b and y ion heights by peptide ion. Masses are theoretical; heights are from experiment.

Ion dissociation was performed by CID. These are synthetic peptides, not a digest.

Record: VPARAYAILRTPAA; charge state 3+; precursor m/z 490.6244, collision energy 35
[
690.909  999 (b13++)
685.899  430 (y13++)
628.378  320 (y6+)
606.864  210 (b11++)
421.748  170 (b8++)
637.372  170 (y12++)
478.290  150 (b9++)
515.294  150 (y5+)
371.235  120 (y7++)
729.404  110 (b7+)
365.206  100 (b7++)
359.193  80 (y4+)
556.340  70 (b10++)
655.391  60 (b12++)
842.488  60 (b8+)
329.687  50 (b6++)
741.462  50 (y7+)
314.692  40 (y6++)
258.145  30 (y3+)
406.753  30 (y8++)
424.267  30 (b4+)
658.367  30 (b6+)
812.499  30 (y8+)
523.803  10 (y10++)
601.854  10 (y11++)
]

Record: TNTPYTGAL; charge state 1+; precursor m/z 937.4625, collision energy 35
[
621.324  999 (y6+)
806.368  440 (b8+)
722.372  310 (y7+)
678.309  70 (b6+)
735.331  60 (b7+)
577.262  50 (b5+)
317.146  30 (b3+)
]

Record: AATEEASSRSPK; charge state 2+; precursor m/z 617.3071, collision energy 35
[
732.400  999 (y7+)
990.449  810 (b10+)
581.789  672 (y11++)
861.442  672 (y8+)
661.363  603 (y6+)
574.331  517 (y5+)
546.270  500 (y10++)
244.129  413 (b3+)
495.746  379 (y9++)
903.417  310 (b9+)
431.225  224 (y8++)
502.214  207 (b5+)
373.172  190 (b4+)
331.198  155 (y3+)
573.251  121 (b6+)
660.284  121 (b7+)
747.316  103 (b8+)
544.254  52 (b11++)
487.299  34 (y4+)
1087.501  34 (b11+)
452.212  17 (b9++)
]

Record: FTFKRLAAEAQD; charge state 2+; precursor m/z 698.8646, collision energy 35
[
632.346  999 (b11++)
1064.589  589 (b9+)
864.509  559 (b7+)
935.546  480 (b8+)
1135.626  420 (b10+)
533.220  350 (y5+)
680.388  240 (b5+)
873.442  230 (y8+)
574.807  210 (y10++)
568.317  160 (b10++)
793.472  150 (b6+)
625.330  130 (y11++)
333.140  110 (y3+)
524.287  110 (b4+)
1001.537  110 (y9+)
262.103  100 (y2+)
1148.606  100 (y10+)
501.272  70 (y9++)
468.277  50 (b8++)
249.123  40 (b2+)
462.183  40 (y4+)
432.758  30 (b7++)
604.257  30 (y6+)
717.341  30 (y7+)
396.192  20 (b3+)
]

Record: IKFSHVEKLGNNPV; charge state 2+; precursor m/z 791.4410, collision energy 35
[
684.375  999 (b12++)
732.902  629 (b13++)
741.425  539 (y7+)
969.552  420 (b8+)
712.414  390 (b6+)
870.468  360 (y8+)
613.346  340 (b5+)
670.852  310 (y12++)
734.899  270 (y13++)
1367.743  250 (b12+)
1082.636  200 (b9+)
1193.627  190 (y11+)
1106.595  170 (y10+)
841.457  160 (b7+)
1340.696  140 (y12+)
1253.700  120 (b11+)
627.354  110 (b11++)
500.246  80 (y5+)
597.317  80 (y11++)
389.255  60 (b3+)
541.821  60 (b9++)
329.182  50 (y3+)
371.216  50 (y7++)
553.801  50 (y10++)
570.332  50 (b10++)
476.287  40 (b4+)
1139.657  40 (b10+)
485.272  30 (y9++)
421.232  10 (b7++)
443.225  10 (y4+)
]

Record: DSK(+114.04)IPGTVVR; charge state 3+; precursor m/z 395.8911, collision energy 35
[
314.692  999 (y6++)
266.166  689 (y5++)
558.288  609 (b4+)
279.648  380 (b4++)
628.378  300 (y6+)
492.303  270 (y8++)
373.256  210 (y3+)
445.204  200 (b3+)
371.235  170 (y7++)
356.685  120 (b6++)
474.303  120 (y4+)
328.174  110 (b5++)
531.325  90 (y5+)
203.066  80 (b2+)
274.187  80 (y2+)
175.119  70 (y1+)
535.819  70 (y9++)
407.209  50 (b7++)
456.743  50 (b8++)
187.132  20 (y3++)
237.655  20 (y4++)
506.277  20 (b9++)
712.362  20 (b6+)
655.341  10 (b5+)
741.462  10 (y7+)
]

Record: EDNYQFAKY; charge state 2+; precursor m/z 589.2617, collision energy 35
[
528.282  999 (y4+)
310.176  589 (y2+)
656.340  400 (y5+)
868.347  320 (b7+)
381.213  290 (y3+)
996.442  280 (b8+)
498.725  260 (b8++)
524.740  180 (y8++)
819.404  180 (y6+)
182.081  170 (y1+)
650.242  170 (b5+)
522.183  150 (b4+)
797.310  120 (b6+)
933.446  120 (y7+)
245.077  90 (b2+)
467.227  70 (y7++)
359.120  30 (b3+)
410.205  30 (y6++)
328.674  10 (y5++)
]